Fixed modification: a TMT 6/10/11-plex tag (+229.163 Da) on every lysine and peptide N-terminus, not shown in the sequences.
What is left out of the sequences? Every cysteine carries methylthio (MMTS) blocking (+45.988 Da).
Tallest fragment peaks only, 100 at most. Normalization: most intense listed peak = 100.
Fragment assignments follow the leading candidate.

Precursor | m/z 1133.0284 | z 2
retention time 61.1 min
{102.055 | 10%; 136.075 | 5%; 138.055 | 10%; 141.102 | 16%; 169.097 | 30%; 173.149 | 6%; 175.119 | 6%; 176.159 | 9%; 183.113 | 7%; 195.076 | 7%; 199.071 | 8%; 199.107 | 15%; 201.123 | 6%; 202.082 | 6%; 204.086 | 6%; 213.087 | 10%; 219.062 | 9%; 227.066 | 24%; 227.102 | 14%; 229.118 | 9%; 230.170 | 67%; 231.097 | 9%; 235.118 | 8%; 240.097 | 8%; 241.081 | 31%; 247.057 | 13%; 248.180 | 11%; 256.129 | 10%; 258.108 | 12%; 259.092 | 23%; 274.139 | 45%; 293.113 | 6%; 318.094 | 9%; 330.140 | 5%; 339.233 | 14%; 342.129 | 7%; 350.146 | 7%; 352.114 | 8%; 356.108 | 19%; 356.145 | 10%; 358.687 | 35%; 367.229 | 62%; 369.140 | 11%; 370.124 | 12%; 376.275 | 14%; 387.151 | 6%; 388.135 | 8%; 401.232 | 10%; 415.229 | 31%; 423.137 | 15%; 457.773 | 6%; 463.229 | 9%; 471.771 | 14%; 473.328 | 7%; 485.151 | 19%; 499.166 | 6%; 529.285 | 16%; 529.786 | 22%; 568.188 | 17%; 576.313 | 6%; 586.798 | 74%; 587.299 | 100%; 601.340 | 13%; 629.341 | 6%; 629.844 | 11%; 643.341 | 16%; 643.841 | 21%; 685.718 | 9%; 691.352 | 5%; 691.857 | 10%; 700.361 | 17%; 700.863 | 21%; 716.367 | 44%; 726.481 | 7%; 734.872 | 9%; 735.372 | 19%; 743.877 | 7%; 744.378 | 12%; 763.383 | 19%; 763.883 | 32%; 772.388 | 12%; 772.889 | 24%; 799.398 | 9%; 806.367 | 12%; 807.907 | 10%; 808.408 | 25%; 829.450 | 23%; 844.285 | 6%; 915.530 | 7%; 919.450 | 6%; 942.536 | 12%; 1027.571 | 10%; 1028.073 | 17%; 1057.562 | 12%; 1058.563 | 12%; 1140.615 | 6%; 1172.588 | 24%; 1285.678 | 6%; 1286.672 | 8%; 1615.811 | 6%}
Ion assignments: 102.06 [imm(E)] | 230.17 [whole tag] | 256.13 [y3-H2O] | 274.14 [y3] | 318.09 [int. CPA] | 330.14 [int. NSGA] | 339.23 [a1] | 350.15 [int. PHD] | 367.23 [b1] | 423.14 [y4] | 463.23 [int. PHDI] | 576.31 [int. PHDII] | 601.34 [b3] | 643.34 [b9²⁺] | 643.84 [b9²⁺+i] | 691.35 [b10-H2O²⁺] | 700.36 [b10²⁺] | 700.86 [b10²⁺+i] | 716.37 [b4] | 734.87 [b11-H2O²⁺] | 743.88 [b11²⁺] | 744.38 [b11²⁺+i] | 763.38 [b12-H2O²⁺] | 763.88 [b12-H2O²⁺+i] | 772.39 [b12²⁺] | 799.40 [b13-NH3²⁺] | 807.91 [b13²⁺] | 829.45 [b5] | 942.54 [b6] | 1057.56 [b7] | 1058.56 [b7+i] | 1172.59 [b8] | 1285.68 [b9] | 1286.67 [b9+i]
Rank 1: HPHDIIDDINSGAVECPAS (0.99)
Chemical formula: C92[13C]4H150N25[15N]O33S2
Calculated monoisotopic mass: 2264.0405 Da
Backbone bonds with an ion: 14 of 18
Residues the ladder does not order: P2-H3, V14-E15, P17-S19

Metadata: This sample is of Mus musculus origin. The study asks how the natural compound Corylin delays aging in mice, using proteome, phosphoproteome and lysine acetylome profiling of quadriceps, kidney and liver from male and female mice. Young, aged, and aged Corylin-treated mice are compared, with samples multiplexed by TMT 10-plex labeling alongside a pooled reference channel. These runs are the phosphoproteome part. The protein sample was treated with trypsin for digestion. What were the spectra measured on? Orbitrap Fusion Lumos.